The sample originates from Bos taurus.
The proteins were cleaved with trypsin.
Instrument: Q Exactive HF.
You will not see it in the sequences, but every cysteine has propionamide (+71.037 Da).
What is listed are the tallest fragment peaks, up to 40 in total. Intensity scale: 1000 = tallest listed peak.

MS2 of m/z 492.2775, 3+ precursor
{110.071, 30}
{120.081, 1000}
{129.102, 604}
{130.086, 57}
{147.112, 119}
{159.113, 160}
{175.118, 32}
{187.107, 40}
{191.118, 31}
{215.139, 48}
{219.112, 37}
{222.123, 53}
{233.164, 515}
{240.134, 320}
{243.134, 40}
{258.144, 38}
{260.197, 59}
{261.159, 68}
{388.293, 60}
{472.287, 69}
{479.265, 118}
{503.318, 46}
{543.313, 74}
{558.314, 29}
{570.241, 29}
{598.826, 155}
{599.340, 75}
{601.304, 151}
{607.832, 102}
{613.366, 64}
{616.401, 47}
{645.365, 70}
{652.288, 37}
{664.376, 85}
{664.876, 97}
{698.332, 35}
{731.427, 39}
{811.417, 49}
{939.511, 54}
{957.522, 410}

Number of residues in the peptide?
Residues: 12.

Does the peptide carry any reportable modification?
No.

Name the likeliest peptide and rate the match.
FIEKPEDLDKLK (0.99)

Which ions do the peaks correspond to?
immonium F at 120.081; y1-H2O at 129.102; a2 at 233.164; y8 at 957.522; internal EK-H2O at 240.134; y10-H2O(2+) at 598.826; y1 at 147.112; y8(2+) at 479.265; y10(2+) at 607.832; y11(2+) iso1 at 664.876; y11(2+) at 664.376; y9(2+) at 543.313; b2 at 261.159; y3 at 388.293; y2 at 260.197; y1-NH3 at 130.086; y8-H2O at 939.511; internal IE-CO at 215.139; y5 at 616.401; y4 at 503.318; internal IE at 243.134; y6 at 731.427; internal EK at 258.144; internal PEDLDK at 698.332; internal PEDLD at 570.241

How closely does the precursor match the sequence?
Theory gives m/z 492.2766; the error is then +1.9 ppm.

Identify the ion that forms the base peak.
It is immonium F at m/z 120.081: the immonium ion of phenylalanine.

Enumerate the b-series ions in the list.
b2.

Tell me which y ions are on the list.
y1, y2, y3, y4, y5, y6, y8, y9, y10 and y11.